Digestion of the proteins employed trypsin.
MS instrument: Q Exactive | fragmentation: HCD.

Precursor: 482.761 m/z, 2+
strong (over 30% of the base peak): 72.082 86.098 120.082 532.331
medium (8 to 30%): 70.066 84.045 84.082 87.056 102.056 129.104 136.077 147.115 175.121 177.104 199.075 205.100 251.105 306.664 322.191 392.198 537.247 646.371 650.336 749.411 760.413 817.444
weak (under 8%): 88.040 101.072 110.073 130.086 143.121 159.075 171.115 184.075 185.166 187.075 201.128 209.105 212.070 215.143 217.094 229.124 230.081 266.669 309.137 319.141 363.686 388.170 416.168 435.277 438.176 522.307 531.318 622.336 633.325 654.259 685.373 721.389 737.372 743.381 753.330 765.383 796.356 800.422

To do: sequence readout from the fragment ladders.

Neutral precursor mass: 963.507 Da, from m/z 482.761 at charge 2+.

The y-ion series, read from the C-terminus, with a start of 19.018 (water plus a proton):
y1 175.121: +156.103 = R
y2 322.191: +147.070 = F
y3 435.277: +113.086 = L/I
y4 532.331: +97.054 = P
y5 646.371: +114.040 = N
y6 760.413: +114.042 = N
y7 817.444: +57.031 = G
From the last y ion up to MH+: 147.07 = F

Starting from a proton (1.007), the b series reads from the N-terminus:
b2 205.100: +204.093 = a gap, perhaps F + G
b3 319.141: +114.041 = N

The peptide FGNNPIFR is the match, with a theoretical mass of 963.493 Da. Caveat: nothing in these steps tells L from I.

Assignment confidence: secure, 99%
Assignments:
* 120.082 = imm(F)
* 86.098 = imm(L/I)
* 532.331 = y4
* 817.444 = y7
* 175.121 = y1
* 87.056 = imm(N)
* 205.100 = b2
* 646.371 = y5
* 70.066 = imm(P)
* 322.191 = y2
* 760.413 = y6
* 177.104 = a2
* 266.669 = y4^2+
* 319.141 = b3
* 800.422 = y7-NH3
* 435.277 = y3